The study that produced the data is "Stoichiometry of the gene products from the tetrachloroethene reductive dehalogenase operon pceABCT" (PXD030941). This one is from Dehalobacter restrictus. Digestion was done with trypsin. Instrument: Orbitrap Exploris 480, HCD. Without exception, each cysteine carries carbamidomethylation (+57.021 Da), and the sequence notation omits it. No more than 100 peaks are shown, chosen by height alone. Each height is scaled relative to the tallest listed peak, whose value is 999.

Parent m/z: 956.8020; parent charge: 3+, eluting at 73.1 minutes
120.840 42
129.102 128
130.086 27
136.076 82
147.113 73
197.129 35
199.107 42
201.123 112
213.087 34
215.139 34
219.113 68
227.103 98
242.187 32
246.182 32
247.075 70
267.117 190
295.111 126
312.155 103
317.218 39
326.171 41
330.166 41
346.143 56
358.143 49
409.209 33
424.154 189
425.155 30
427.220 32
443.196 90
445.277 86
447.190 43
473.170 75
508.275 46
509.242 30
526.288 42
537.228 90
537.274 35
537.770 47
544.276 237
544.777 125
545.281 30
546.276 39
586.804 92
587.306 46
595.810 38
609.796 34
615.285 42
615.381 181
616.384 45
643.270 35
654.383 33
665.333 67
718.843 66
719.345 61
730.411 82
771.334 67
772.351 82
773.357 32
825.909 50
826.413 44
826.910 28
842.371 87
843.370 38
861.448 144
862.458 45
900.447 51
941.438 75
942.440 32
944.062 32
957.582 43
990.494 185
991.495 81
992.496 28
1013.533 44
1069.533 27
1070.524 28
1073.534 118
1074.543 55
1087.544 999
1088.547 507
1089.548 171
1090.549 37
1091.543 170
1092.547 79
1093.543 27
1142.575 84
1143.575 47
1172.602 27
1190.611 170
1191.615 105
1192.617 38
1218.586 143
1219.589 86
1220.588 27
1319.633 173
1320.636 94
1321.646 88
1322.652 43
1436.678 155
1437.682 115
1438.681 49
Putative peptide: YMELKPDITVMDITMPEMDGLQAVK
How sure: 0.99
Next best: none found
Formula: C125H206N28O40S4
Monoisotopic mass: 2867.3829 Da
Mass error: +0.4 ppm
Share of listed intensity explained: 85%
Source protein: Stage 0 sporulation protein A homolog (GQ588_11590, A0A857DIX4)
Location: 43-67
Protein's organism: Dehalobacter restrictus
Measured neutral mass: 2867.384 Da
Labelled peaks:
147.11: y1
246.18: y2
317.22: y3
445.28: y4
615.38: y6
730.41: y7
861.45: y8
1087.54: y10
544.28: y10(2+)
1218.59: y11
609.80: y11(2+)
1319.63: y12
295.11: b2
424.15: b3
665.33: b5
990.49: b8
1091.54: b9
546.28: b9(2+)
1190.61: b10
595.81: b10(2+)
1436.68: b12
718.84: b12(2+)
825.91: b14(2+)
129.10: y1-H2O
130.09: y1-NH3
1069.53: y10-H2O
1070.52: y10-NH3
1073.53: b9-H2O
537.27: b9-H2O(2+)
1172.60: b10-H2O
586.80: b10-H2O(2+)
267.12: a2
197.13: int(IT-H2O)
199.11: int(PE-CO)
201.12: int(TV)
213.09: int(PD)
215.14: int(IT)
227.10: int(PE)
242.19: int(LK)
247.08: int(MD)
312.16: int(DIT-H2O)
326.17: int(PDI)
330.17: int(DIT)
346.14: int(VMD)
358.14: int(MPE)
427.22: int(PDIT)
447.19: int(TVMD)
473.17: int(PEMD)
526.29: int(PDITV)
136.08: immonium Y
425.16: b3+i
544.78: y10(2+)+i
545.28: y10(2+)+2i
587.31: b10-H2O(2+)+i
616.38: y6+i
719.35: b12(2+)+i
826.41: b14(2+)+i
826.91: b14(2+)+2i
862.46: y8+i
991.50: b8+i
992.50: b8+2i
1074.54: b9-H2O+i
1088.55: y10+i
1089.55: y10+2i
1090.55: y10+3i
1092.55: b9+i
1093.54: b9+2i
1191.62: b10+i
1192.62: b10+2i
1219.59: y11+i
1220.59: y11+2i
1320.64: y12+i
1321.65: y12+2i
1322.65: y12+3i
1437.68: b12+i
1438.68: b12+2i